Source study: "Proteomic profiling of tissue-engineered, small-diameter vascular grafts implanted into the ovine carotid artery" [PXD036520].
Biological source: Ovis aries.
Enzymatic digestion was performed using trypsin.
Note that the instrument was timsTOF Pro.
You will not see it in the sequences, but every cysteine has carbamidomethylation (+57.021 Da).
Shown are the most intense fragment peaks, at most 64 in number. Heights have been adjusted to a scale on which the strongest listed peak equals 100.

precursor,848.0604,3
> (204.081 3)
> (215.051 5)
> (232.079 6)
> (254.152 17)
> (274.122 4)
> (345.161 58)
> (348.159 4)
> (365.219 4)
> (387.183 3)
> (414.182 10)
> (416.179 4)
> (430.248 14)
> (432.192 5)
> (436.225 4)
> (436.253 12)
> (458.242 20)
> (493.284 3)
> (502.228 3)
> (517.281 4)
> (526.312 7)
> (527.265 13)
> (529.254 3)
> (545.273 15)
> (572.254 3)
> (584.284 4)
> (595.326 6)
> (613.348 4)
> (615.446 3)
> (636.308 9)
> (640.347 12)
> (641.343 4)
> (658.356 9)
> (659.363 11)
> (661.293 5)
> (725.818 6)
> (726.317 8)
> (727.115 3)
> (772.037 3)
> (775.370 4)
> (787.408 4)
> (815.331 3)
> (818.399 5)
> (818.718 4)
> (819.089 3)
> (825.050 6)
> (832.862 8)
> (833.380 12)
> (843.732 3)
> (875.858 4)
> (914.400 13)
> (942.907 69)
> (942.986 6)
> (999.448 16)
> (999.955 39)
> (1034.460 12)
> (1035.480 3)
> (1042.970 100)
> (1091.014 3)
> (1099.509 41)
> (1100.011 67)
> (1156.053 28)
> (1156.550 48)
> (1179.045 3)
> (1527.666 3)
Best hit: ACLISLGYDVENDRQGDAEFNR
Assignment confidence: secure
Modifications: only the fixed ones
Formula: C106H164N32O39S
Precursor error: +1.6 ppm
Bonds covered: 11 of 21
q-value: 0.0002
Source protein: Uncharacterized protein (JEQ12_005272, A0A6P7ERK2)
Order not fixed by the main ion series: A1-C2, D9-V10, N12-D17, A18-E19, F20-R22
Matched peaks:
> (204.081 3) "a2"
> (215.051 5) "none"
> (232.079 6) "b2"
> (254.152 17) "none"
> (274.122 4) "internal CL"
> (345.161 58) "b3"
> (348.159 4) "none"
> (365.219 4) "none"
> (387.183 3) "none"
> (414.182 10) "none"
> (416.179 4) "none"
> (430.248 14) "a4"
> (432.192 5) "none"
> (436.225 4) "y3"
> (436.253 12) "none"
> (458.242 20) "b4"
> (493.284 3) "none"
> (502.228 3) "none"
> (517.281 4) "a5"
> (526.312 7) "none"
> (527.265 13) "b5-H2O"
> (529.254 3) "none"
> (545.273 15) "b5"
> (572.254 3) "none"
> (584.284 4) "none"
> (595.326 6) "none"
> (613.348 4) "none"
> (615.446 3) "none"
> (636.308 9) "y5"
> (640.347 12) "b6-H2O"
> (641.343 4) "none"
> (658.356 9) "b6"
> (659.363 11) "none"
> (661.293 5) "y11²⁺"
> (725.818 6) "y12²⁺"
> (726.317 8) "y12²⁺ iso1"
> (727.115 3) "none"
> (772.037 3) "none"
> (775.370 4) "none"
> (787.408 4) "none"
> (815.331 3) "none"
> (818.399 5) "none"
> (818.718 4) "none"
> (819.089 3) "none"
> (825.050 6) "none"
> (832.862 8) "y14²⁺"
> (833.380 12) "none"
> (843.732 3) "none"
> (875.858 4) "none"
> (914.400 13) "y15²⁺"
> (942.907 69) "y16²⁺"
> (942.986 6) "none"
> (999.448 16) "y17²⁺"
> (999.955 39) "none"
> (1034.460 12) "y18-NH3²⁺"
> (1035.480 3) "none"
> (1042.970 100) "y18²⁺"
> (1091.014 3) "y19-NH3²⁺"
> (1099.509 41) "y19²⁺"
> (1100.011 67) "y19²⁺ iso1"
> (1156.053 28) "y20²⁺"
> (1156.550 48) "y20²⁺ iso1"
> (1179.045 3) "none"
> (1527.666 3) "none"